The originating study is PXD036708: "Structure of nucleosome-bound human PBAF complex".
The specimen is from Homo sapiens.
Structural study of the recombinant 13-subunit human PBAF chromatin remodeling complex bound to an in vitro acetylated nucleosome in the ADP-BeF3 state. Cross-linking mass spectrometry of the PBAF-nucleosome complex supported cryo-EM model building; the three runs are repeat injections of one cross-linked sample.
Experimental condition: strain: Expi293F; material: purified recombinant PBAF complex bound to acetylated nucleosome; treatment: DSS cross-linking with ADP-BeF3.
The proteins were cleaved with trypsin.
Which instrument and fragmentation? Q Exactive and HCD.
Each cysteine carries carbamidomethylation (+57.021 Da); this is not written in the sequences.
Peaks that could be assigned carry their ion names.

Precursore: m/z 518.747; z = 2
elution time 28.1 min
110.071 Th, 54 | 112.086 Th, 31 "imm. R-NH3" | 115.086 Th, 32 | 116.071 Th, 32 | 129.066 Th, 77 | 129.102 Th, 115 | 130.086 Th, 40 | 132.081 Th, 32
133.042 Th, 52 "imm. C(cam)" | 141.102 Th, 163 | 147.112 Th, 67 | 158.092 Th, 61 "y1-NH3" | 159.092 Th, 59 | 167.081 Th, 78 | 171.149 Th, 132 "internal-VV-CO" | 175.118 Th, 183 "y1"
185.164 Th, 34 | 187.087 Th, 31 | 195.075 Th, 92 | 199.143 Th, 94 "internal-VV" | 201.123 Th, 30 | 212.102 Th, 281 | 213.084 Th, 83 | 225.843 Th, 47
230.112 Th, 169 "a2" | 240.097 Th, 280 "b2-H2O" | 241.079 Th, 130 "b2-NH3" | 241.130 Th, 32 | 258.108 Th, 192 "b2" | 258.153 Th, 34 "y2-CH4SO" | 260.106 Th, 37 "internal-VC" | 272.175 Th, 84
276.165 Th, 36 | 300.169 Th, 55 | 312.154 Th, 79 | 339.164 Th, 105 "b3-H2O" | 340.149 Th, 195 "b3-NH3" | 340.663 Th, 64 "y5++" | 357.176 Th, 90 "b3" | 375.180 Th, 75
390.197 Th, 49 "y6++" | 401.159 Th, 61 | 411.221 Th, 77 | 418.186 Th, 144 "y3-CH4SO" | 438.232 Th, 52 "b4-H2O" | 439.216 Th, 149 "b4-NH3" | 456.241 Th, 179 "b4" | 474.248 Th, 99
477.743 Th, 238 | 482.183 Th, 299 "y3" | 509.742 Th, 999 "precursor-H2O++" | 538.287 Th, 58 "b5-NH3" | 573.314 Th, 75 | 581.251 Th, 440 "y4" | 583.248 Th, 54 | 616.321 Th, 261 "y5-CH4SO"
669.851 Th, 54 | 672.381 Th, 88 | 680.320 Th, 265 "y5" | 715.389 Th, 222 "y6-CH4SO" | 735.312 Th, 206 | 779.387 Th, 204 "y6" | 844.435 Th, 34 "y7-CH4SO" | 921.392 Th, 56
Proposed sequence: QEVVVCM(ox)R (prob. 99%)
PTMs: oxidation on M7 | Molecular formula: C41H73N13O14S2 | Calculated monoisotopic mass: 1035.4841 Da | Bonds covered: 5 of 7 | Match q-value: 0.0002 | Measured neutral mass: 1035.479 Da | Order not shown by the fragments: Q1-E2, C6-M7